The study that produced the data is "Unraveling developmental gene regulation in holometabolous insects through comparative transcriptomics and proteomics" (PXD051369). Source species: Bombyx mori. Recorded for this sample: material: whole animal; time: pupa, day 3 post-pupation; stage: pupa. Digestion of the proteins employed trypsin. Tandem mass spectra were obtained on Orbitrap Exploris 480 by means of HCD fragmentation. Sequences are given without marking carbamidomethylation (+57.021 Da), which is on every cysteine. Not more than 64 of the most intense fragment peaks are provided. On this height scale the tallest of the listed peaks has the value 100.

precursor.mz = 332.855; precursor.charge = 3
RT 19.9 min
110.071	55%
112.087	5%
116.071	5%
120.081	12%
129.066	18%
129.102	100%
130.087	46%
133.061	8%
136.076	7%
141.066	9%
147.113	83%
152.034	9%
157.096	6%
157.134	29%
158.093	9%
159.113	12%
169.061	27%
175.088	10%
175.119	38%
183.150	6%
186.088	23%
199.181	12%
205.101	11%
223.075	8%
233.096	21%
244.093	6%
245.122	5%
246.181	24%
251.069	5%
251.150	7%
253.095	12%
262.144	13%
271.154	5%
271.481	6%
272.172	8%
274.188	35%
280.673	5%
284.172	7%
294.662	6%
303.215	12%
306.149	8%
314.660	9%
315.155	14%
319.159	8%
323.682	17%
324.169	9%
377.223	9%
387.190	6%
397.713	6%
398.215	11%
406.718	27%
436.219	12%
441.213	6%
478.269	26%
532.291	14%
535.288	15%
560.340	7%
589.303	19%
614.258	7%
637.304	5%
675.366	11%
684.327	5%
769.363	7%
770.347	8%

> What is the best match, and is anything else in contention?
ALHDGLKDK
Probability: 99%

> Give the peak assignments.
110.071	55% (immonium H)
112.087	5% (?)
116.071	5% (?)
120.081	12% (?)
129.066	18% (?)
129.102	100% (y1-H2O)
130.087	46% (y1-NH3)
133.061	8% (?)
136.076	7% (?)
141.066	9% (?)
147.113	83% (y1)
152.034	9% (?)
157.096	6% (?)
157.134	29% (a2)
158.093	9% (?)
159.113	12% (?)
169.061	27% (?)
175.088	10% (?)
175.119	38% (?)
183.150	6% (?)
186.088	23% (?)
199.181	12% (?)
205.101	11% (?)
223.075	8% (?)
233.096	21% (?)
244.093	6% (?)
245.122	5% (?)
246.181	24% (?)
251.069	5% (?)
251.150	7% (?)
253.095	12% (?)
262.144	13% (y2)
271.154	5% (?)
271.481	6% (y7³⁺)
272.172	8% (?)
274.188	35% (?)
280.673	5% (y5²⁺)
284.172	7% (?)
294.662	6% (?)
303.215	12% (?)
306.149	8% (?)
314.660	9% (?)
315.155	14% (?)
319.159	8% (?)
323.682	17% (?)
324.169	9% (?)
377.223	9% (?)
387.190	6% (?)
397.713	6% (y7-H2O²⁺)
398.215	11% (?)
406.718	27% (y7²⁺)
436.219	12% (?)
441.213	6% (?)
478.269	26% (?)
532.291	14% (?)
535.288	15% (?)
560.340	7% (y5)
589.303	19% (b6-H2O)
614.258	7% (?)
637.304	5% (?)
675.366	11% (y6)
684.327	5% (?)
769.363	7% (?)
770.347	8% (?)